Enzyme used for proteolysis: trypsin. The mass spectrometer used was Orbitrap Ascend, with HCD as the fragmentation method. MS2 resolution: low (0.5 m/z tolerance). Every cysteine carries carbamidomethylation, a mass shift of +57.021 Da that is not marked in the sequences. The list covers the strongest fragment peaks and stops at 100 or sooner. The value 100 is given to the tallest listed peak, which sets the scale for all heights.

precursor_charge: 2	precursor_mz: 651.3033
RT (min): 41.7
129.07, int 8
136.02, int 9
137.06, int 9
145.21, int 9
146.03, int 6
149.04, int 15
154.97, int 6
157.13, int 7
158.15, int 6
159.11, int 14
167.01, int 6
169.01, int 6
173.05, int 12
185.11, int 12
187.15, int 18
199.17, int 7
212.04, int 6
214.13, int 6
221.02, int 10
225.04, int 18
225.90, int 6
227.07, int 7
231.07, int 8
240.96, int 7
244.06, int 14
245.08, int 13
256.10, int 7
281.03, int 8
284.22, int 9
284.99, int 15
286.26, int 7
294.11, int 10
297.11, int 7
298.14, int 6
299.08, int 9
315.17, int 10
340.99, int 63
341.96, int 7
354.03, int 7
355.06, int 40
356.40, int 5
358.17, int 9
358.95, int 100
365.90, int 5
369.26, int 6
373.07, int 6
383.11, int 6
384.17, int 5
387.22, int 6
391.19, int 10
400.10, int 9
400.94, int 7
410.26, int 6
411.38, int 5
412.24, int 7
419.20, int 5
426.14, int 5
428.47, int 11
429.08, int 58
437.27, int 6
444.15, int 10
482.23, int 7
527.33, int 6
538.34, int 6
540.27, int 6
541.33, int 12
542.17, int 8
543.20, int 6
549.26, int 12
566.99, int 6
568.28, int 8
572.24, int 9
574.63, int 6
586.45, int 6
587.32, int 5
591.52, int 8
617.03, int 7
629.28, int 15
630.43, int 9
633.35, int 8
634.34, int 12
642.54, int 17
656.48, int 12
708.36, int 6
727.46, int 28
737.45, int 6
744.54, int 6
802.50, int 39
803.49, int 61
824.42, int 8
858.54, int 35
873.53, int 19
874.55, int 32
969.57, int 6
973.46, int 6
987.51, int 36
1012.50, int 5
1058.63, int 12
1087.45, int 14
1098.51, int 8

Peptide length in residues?
The peptide is 12 residues long.

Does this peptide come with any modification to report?
Yes, this peptide carries a heavy SILAC label on R12.

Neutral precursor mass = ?
The neutral mass is 1300.592 Da, from (m/z − 1.00728) × 2.

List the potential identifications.
DAQEMADSLGVR[Label:13C(6)15N(4)]
Estimated probability: 99%

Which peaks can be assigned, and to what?
y3 (340.99), y9 (987.51), y8 (858.54), y7 (727.46), b2 (187.15), precursor-H2O++ (642.54), b6-NH3 (629.28), a2 (159.11), y6 (656.48), y5 (541.33), y1 (185.11), b3 (315.17), b4 (444.15), y2 (284.22), y10-NH3 (1098.51), b3-H2O (297.11), y4-NH3 (437.27), y9-H2O (969.57), b2-H2O (169.01), b4-H2O (426.14)

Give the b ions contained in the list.
b2, b3 and b4.

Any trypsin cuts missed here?
Missed cleavages: none.